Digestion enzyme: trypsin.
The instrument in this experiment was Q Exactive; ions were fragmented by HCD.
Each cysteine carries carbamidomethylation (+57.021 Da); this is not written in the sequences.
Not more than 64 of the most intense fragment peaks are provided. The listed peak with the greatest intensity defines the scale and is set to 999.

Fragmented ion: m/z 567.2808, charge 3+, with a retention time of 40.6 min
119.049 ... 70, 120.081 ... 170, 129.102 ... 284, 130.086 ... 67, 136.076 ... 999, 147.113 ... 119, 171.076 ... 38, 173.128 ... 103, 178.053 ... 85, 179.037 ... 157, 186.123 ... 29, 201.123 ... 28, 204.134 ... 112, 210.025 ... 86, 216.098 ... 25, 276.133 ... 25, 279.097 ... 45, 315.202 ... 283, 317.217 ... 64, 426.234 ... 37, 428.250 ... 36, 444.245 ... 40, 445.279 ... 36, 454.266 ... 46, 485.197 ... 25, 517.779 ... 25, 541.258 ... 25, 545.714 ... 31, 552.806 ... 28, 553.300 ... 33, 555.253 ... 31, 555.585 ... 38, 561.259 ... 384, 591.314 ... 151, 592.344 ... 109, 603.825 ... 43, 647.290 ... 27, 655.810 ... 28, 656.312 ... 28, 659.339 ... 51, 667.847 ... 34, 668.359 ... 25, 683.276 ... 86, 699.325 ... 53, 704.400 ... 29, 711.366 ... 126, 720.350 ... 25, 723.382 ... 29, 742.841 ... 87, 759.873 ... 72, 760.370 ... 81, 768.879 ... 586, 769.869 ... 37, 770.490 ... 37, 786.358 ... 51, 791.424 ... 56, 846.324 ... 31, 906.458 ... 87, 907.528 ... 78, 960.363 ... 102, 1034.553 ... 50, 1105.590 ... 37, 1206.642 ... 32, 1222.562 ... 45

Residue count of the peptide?
Length: 15 residues.

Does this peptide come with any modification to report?
Yes, list deamidation on N2.

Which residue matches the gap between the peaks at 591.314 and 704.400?
For a gap of 113.086, the match is leucine or isoleucine (L/I), with residue mass 113.084.

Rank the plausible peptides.
YN(+0.98)SQTAKDSIFEPAK
Probability: 99%

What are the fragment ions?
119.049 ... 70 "n/a", 120.081 ... 170 "imm F", 129.102 ... 284 "y1-H2O", 130.086 ... 67 "y1-NH3", 136.076 ... 999 "imm Y", 147.113 ... 119 "y1", 171.076 ... 38 "n/a", 173.128 ... 103 "n/a", 178.053 ... 85 "n/a", 179.037 ... 157 "n/a", 186.123 ... 29 "n/a", 201.123 ... 28 "y2-NH3", 204.134 ... 112 "n/a", 210.025 ... 86 "n/a", 216.098 ... 25 "int(SQ)", 276.133 ... 25 "n/a", 279.097 ... 45 "b2", 315.202 ... 283 "y3", 317.217 ... 64 "n/a", 426.234 ... 37 "y4-H2O", 428.250 ... 36 "n/a", 444.245 ... 40 "y4", 445.279 ... 36 "n/a", 454.266 ... 46 "n/a", 485.197 ... 25 "n/a", 517.779 ... 25 "y9++", 541.258 ... 25 "n/a", 545.714 ... 31 "n/a", 552.806 ... 28 "n/a", 553.300 ... 33 "y10++", 555.253 ... 31 "b10++", 555.585 ... 38 "n/a", 561.259 ... 384 "n/a", 591.314 ... 151 "y5", 592.344 ... 109 "n/a", 603.825 ... 43 "y11++", 647.290 ... 27 "n/a", 655.810 ... 28 "n/a", 656.312 ... 28 "n/a", 659.339 ... 51 "y12-NH3++", 667.847 ... 34 "y12++", 668.359 ... 25 "n/a", 683.276 ... 86 "n/a", 699.325 ... 53 "n/a", 704.400 ... 29 "y6", 711.366 ... 126 "y13++", 720.350 ... 25 "n/a", 723.382 ... 29 "n/a", 742.841 ... 87 "n/a", 759.873 ... 72 "y14-H2O++", 760.370 ... 81 "y14-NH3++", 768.879 ... 586 "y14++", 769.869 ... 37 "n/a", 770.490 ... 37 "n/a", 786.358 ... 51 "n/a", 791.424 ... 56 "y7", 846.324 ... 31 "n/a", 906.458 ... 87 "y8", 907.528 ... 78 "n/a", 960.363 ... 102 "n/a", 1034.553 ... 50 "y9", 1105.590 ... 37 "y10", 1206.642 ... 32 "y11", 1222.562 ... 45 "n/a"

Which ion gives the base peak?
The identity of the m/z 136.076 peak is imm Y: the immonium ion of tyrosine.